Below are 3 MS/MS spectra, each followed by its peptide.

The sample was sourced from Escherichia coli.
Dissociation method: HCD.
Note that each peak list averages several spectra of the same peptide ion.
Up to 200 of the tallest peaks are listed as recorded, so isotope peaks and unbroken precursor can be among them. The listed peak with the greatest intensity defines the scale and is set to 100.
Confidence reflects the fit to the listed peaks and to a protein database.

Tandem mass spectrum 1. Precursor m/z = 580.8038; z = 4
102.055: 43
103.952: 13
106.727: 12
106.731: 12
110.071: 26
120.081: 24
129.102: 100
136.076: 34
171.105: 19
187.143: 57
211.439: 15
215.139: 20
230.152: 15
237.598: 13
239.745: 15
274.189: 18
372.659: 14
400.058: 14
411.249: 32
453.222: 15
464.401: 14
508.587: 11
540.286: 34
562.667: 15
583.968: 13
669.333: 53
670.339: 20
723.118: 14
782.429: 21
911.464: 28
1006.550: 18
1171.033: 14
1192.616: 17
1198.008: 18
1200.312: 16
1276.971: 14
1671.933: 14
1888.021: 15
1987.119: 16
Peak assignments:
| m/z | ion |
|---|---|
| 274.189 | y2 |
| 411.249 | y3 |
| 540.286 | y4 |
| 669.333 | y5 |
| 782.429 | y6 |
| 911.464 | y7 |
| 230.152 | b2 |
| 1006.550 | y8-H2O |
| 102.055 | imm. E |
| 110.071 | imm. H |
| 120.081 | imm. F |
| 136.076 | imm. Y |
| 670.339 | y5 13C |
Proposed sequence: KTLYSSERPSFIELEEHVR, probability 90%
Chemical formula: C103H162N28O33
Theoretical neutral mass: 2319.1859 Da

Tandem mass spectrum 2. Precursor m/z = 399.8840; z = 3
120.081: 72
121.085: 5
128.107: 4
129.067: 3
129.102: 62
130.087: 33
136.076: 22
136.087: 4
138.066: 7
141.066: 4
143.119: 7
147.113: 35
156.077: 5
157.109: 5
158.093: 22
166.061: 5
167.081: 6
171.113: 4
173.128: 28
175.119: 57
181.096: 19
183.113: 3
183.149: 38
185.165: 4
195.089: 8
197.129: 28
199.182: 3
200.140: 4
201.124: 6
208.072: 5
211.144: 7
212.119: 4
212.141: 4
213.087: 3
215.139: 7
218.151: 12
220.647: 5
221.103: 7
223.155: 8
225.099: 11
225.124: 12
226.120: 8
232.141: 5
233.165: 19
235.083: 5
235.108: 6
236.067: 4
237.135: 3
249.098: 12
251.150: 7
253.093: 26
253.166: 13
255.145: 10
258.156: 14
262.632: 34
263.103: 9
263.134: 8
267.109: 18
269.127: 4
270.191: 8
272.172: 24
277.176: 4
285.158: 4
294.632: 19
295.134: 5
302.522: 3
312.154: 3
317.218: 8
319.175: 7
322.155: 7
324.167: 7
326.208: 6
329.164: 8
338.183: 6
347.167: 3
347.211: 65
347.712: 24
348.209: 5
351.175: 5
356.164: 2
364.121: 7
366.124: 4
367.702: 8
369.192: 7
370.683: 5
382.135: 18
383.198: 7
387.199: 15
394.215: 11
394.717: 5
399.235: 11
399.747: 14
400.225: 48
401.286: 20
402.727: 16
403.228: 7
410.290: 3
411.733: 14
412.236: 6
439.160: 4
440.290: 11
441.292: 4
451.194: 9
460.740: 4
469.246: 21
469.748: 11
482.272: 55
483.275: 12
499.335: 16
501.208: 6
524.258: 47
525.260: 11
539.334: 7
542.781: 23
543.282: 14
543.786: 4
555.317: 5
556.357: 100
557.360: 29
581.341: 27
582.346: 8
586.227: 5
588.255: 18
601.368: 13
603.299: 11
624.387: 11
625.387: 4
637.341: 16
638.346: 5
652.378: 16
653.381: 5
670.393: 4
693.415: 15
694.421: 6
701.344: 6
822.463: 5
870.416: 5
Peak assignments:
| m/z | ion |
|---|---|
| 175.119 | y1 |
| 272.172 | y2 |
| 499.335 | y4 |
| 556.357 | y5 |
| 693.415 | y6 |
| 347.211 | y6++ |
| 822.463 | y7 |
| 411.733 | y7++ |
| 469.246 | y8++ |
| 542.781 | y9++ |
| 157.109 | y1-H2O |
| 158.093 | y1-NH3 |
| 255.145 | y2-NH3 |
| 539.334 | y5-NH3 |
| 402.727 | y7-H2O++ |
| 233.165 | a2 |
| 364.121 | internal DEH-H2O |
| 382.135 | internal DEH |
| 439.160 | internal DEHG |
| 120.081 | imm. F |
| 121.085 | imm. F 13C |
| 347.712 | y6++ 13C |
| 348.209 | y6++ 13C2 |
| 403.228 | y7-H2O++ 13C |
| 412.236 | y7++ 13C |
| 469.748 | y8++ 13C |
| 543.282 | y9++ 13C |
| 543.786 | y9++ 13C2 |
| 557.360 | y5 13C |
| 694.421 | y6 13C |
Proposed sequence: LFDEHGVKPR, probability 99%
Chemical formula: C54H84N16O15
Theoretical neutral mass: 1196.6302 Da

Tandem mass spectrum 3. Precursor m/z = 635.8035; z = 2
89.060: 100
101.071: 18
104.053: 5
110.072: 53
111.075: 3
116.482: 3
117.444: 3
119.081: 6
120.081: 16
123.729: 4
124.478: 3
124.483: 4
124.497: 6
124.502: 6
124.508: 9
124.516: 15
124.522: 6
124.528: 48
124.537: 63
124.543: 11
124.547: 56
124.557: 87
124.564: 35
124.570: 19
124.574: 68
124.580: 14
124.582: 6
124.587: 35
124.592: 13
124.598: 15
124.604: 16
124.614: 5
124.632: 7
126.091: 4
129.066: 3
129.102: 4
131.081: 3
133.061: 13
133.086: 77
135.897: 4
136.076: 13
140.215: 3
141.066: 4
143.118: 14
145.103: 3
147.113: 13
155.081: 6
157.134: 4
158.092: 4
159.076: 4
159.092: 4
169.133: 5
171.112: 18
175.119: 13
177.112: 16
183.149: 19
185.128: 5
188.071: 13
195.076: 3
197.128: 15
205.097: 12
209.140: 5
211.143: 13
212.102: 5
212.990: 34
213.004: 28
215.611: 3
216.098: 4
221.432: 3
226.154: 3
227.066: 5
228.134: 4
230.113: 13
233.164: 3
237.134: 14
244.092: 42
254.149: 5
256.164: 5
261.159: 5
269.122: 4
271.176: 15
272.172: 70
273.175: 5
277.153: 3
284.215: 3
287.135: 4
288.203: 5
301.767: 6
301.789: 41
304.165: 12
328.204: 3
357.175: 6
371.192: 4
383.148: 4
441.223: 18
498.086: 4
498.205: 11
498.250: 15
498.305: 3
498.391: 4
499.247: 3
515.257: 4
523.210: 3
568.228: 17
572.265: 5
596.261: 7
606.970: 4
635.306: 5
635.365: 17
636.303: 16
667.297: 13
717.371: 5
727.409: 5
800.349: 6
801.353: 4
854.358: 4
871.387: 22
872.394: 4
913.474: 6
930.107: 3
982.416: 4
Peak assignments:
| m/z | ion |
|---|---|
| 205.097 | y1 |
| 304.165 | y2 |
| 441.223 | y3 |
| 572.265 | y4 |
| 800.349 | y6 |
| 871.387 | y7 |
| 171.112 | b2 |
| 854.358 | y7-NH3 |
| 982.416 | y8-NH3 |
| 254.149 | b3-H2O |
| 143.118 | a2 |
| 101.071 | imm. Q |
| 104.053 | imm. M |
| 110.072 | imm. H |
| 159.092 | imm. W |
| 111.075 | imm. H 13C |
| 801.353 | y6 13C |
| 872.394 | y7 13C |
Proposed sequence: LGTQANNMHVW, probability 90%
Chemical formula: C55H83N17O16S
Theoretical neutral mass: 1269.5924 Da